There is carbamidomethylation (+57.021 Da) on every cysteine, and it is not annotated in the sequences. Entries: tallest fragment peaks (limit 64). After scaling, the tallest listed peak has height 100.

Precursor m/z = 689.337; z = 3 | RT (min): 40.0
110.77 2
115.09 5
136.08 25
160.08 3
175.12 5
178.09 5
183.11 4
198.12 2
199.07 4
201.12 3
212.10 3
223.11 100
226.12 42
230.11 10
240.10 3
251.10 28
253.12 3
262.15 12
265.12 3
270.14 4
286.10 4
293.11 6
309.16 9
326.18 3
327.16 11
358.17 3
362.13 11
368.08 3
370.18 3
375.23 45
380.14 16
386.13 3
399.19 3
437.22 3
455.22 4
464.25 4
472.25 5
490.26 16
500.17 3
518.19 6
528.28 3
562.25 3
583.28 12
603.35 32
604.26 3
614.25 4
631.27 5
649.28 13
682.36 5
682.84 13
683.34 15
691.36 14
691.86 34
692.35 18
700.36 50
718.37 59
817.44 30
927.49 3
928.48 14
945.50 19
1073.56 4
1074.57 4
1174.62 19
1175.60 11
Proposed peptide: SYESSLPQTQQVDLDLSR 99%
Modifications: none; Formula: C87H140N24O34; Share of listed intensity explained: 83%; Source protein: Origin recognition complex subunit 6 (ORC6, Q9Y5N6); Taxon: Homo sapiens; Measured neutral mass: 2064.989 Da; Stretches of unproven order: S1-Y2, S4-L6, P7-T9
Fragment assignments: a2 223.11; y6 718.37; y12^2 700.36; y3 375.23; int PQ 226.12; y12-NH3^2 691.86; y5 603.35; y7 817.44; b2 251.10; imm. Y 136.08; y8 945.50; b3 380.14; y4 490.26; p-H2O^3 683.34; y12-H2O^2 691.36; y8-NH3 928.48; b6-H2O 649.28; y2 262.15; int PQTQQ 583.28; int PQT 327.16; b3-H2O 362.13; int QT 230.11; int PQT-H2O 309.16; int YE 293.11; int PQTQQV 682.36; y1 175.12; y4-H2O 472.25; int PQTQ 455.22; y9 isotope 1074.57; y8-H2O^2 464.25; y9 1073.56; int SL-H2O 183.11; y8-H2O 927.49; y9-H2O^2 528.28; int QT-H2O 212.10; int SL 201.12; int YE-CO 265.12; int PQ-CO 198.12

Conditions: The material is from Homo sapiens. The peptides result from digestion with trypsin. The experiment used HCD for fragmentation.